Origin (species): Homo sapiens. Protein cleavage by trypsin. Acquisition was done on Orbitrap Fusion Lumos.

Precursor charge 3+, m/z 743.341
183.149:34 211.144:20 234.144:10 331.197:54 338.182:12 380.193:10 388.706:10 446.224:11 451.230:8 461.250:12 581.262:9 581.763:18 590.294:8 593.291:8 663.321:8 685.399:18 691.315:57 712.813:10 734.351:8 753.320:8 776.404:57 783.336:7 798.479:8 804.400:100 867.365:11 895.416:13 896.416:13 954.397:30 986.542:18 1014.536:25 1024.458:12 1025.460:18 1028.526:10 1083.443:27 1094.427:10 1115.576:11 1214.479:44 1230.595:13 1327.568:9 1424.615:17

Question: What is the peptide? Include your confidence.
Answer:
* YREANGLPIMESNC[Carbamidomethyl]FDPSK: 0.99

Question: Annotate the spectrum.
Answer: b7 at 804.400, a7 at 776.404, b6 at 691.315, y3 at 331.197, y10 at 1214.479, LP-CO internal at 183.149, y8 at 954.397, y9 at 1083.443, b9 at 1014.536, LP internal at 211.144, a9 at 986.542, y12 at 1424.615, y18-NH3++ at 1024.458, y4 at 446.224, y7 at 867.365, y2 at 234.144, y12++ at 712.813, y11 at 1327.568, a6 at 663.321, y5 at 593.291, y6 at 753.320, b8++ at 451.230

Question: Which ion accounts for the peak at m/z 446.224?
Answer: The annotation at m/z 446.224 is y4, which stands for the last 4 residues (DPSK), charge 1+.

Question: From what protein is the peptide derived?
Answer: NADH dehydrogenase [ubiquinone] 1 beta subcomplex subunit 11, mitochondrial (NDUFB11, Q9NX14), residues 128 to 146.

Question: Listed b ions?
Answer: b6, b7, b8 and b9.

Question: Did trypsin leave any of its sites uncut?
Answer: 1: after R2.